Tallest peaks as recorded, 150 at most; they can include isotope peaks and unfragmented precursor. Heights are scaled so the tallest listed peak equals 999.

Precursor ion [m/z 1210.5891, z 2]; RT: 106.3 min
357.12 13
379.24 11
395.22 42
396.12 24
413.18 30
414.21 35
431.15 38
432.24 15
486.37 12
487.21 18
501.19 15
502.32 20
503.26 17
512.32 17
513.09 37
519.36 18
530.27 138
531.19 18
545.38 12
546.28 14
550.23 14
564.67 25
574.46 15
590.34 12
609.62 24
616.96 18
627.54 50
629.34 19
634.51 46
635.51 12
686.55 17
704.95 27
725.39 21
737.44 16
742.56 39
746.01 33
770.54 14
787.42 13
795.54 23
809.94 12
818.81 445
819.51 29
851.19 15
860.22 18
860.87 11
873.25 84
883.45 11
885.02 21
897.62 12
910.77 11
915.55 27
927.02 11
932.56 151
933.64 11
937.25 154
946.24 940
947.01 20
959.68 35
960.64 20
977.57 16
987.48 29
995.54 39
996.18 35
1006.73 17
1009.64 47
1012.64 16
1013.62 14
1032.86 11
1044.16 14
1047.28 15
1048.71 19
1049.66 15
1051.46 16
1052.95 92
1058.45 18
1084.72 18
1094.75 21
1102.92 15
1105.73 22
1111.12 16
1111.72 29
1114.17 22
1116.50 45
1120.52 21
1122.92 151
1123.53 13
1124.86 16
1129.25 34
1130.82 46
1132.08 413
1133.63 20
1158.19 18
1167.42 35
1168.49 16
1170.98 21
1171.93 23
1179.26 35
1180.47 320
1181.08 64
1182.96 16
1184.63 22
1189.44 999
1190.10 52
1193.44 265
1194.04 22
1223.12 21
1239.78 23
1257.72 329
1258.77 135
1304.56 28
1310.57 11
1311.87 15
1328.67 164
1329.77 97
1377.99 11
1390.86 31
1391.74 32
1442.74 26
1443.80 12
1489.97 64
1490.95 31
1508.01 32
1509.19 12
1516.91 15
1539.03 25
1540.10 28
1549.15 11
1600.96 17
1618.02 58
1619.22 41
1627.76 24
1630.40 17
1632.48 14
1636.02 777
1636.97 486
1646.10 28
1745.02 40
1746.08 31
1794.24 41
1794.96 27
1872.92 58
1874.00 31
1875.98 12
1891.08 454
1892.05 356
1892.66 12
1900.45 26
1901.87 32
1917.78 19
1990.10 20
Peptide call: [Carbamyl]-DGTNVPGTPPLAPLDHYEQEVK (prob. 70%)
Neutral mass: 2419.164 Da
Ions assigned: 946.24 = y17++, 1636.02 = y14, 1636.97 = y14 13C, 1891.08 = y17, 818.81 = y14++, 1892.05 = y17 13C, 1257.72 = y10, 1328.67 = y11, 937.25 = y17-H2O++, 932.56 = y7, 1122.92 = y21-H2O++, 530.27 = b5, 1258.77 = y10 13C, 1329.77 = y11 13C, 1052.95 = y19++, 1618.02 = y14-H2O, 1619.22 = y14-H2O 13C, 431.15 = b4, 414.21 = b4-NH3, 413.18 = b4-H2O, 1540.10 = y13 13C, 915.55 = y7-NH3, 1539.03 = y13, 1239.78 = y10-H2O, 795.54 = y6, 1990.10 = y18, 531.19 = b5 13C, 432.24 = b4 13C, 933.64 = y7 13C

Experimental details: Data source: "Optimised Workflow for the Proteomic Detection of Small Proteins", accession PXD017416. Organism: Bacillus subtilis subsp. subtilis str. 168. Sample conditions: strain: 168 trp+; material: cells; extract: Lys-C digest; method: LTQ Orbitrap Elite, CID. Precursors were fragmented using CID. Expect fragment mass errors of up to 0.5 m/z.